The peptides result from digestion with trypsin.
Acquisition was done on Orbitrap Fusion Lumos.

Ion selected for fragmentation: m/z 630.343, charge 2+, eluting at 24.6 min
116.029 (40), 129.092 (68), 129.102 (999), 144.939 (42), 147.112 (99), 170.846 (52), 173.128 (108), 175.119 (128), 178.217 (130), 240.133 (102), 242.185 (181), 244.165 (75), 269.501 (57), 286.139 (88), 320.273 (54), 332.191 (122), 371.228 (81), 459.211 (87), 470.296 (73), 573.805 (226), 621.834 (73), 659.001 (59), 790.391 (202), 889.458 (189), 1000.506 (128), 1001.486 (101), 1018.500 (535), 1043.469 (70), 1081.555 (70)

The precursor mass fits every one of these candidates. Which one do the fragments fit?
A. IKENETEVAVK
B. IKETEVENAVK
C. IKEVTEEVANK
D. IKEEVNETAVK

Option C, IKEVTEEVANK.

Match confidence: 99%
Annotated peaks: [(129.102, "y1-H2O"), (147.112, "y1"), (242.185, "b2"), (332.191, "y3"), (371.228, "b3"), (470.296, "b4"), (573.805, "y10++"), (621.834, "prec-NH3++"), (790.391, "y7"), (889.458, "y8"), (1018.500, "y9")]